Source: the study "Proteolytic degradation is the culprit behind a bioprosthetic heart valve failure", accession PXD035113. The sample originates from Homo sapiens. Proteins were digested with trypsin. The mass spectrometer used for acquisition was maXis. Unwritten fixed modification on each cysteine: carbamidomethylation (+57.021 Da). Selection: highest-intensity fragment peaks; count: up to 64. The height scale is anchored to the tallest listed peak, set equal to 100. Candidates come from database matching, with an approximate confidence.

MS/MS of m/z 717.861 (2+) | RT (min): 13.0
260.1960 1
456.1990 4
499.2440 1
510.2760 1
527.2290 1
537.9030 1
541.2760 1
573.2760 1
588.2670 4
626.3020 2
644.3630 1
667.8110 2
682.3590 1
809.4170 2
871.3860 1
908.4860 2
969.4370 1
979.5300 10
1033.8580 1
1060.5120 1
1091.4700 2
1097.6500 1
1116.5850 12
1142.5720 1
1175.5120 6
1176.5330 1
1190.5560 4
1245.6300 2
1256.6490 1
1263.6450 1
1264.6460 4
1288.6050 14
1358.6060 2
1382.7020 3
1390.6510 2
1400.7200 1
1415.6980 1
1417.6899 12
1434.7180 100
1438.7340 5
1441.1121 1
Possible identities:
- GNFHAVYRDDLK [99%]
Modified residues: none | Molecular formula: C64H95N19O19 | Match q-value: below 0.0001 | Protein match: Protein S100-A8 (S100A8, P05109) | Protein's organism: Homo sapiens | Stretches of unproven order: G1-N2, Y7-D9
Identified fragments:
1434.72: p
1288.61: b11
1116.59: y9
979.53: y8
1175.51: b10
456.20: b4
588.27: b10++
626.30: b6
809.42: y6
908.49: y7
1245.63: y10-H2O
260.20: y2
499.24: a5
527.23: b5
1263.65: y10
1060.51: b9